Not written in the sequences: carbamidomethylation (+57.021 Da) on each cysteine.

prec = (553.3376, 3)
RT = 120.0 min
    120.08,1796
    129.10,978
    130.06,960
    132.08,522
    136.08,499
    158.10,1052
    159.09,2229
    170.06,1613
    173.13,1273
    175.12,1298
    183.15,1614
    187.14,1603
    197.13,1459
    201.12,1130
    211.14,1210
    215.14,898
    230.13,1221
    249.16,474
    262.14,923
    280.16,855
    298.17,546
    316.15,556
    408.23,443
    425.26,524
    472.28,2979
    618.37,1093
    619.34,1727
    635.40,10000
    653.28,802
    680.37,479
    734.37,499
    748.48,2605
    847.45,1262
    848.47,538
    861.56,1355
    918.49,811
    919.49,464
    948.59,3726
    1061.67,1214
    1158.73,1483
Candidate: ITVDAPLSIIPLHLR 99%
Modified residues: none
Chemical formula: C77H132N20O20
Calculated monoisotopic mass: 1656.9927 Da
Matched intensity: 63%
Bonds covered: 9 of 14
Neutral mass: 1656.991 Da
Order not shown by the fragments: I1-T2, V3-A5, P11-L12, H13-L14
Peak labels: 158.10 [y1-NH3] | 173.13 [int(TV-CO)] | 175.12 [y1] | 183.15 [int(PL-CO)] | 187.14 [a2] | 197.13 [b2-H2O] | 201.12 [int(TV)] | 211.14 [int(PL)] | 215.14 [b2] | 280.16 [int(PLS-H2O)] | 298.17 [int(PLS)] | 316.15 [int(TVD)] | 408.23 [y3-NH3] | 425.26 [y3] | 618.37 [y5-NH3] | 635.40 [y5] | 748.48 [y6] | 861.56 [y7] | 948.59 [y8] | 1061.67 [y9] | 1158.73 [y10]
Apparently also in the isolation window: WALDFPLDK [z=2] - 262.14 [y2] | 472.28 [y4] | 619.34 [y5] | 734.37 [y6] | 847.45 [y7] | 918.49 [y8]

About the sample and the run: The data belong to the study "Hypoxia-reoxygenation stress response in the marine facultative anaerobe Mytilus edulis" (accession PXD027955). Species of origin: Mytilus edulis. Conditions of this sample: material: digestive gland mitochondria; extract: phosphoprotein enrichment; treatment: normoxic control. Protease for the digest: trypsin. The data come from Q Exactive.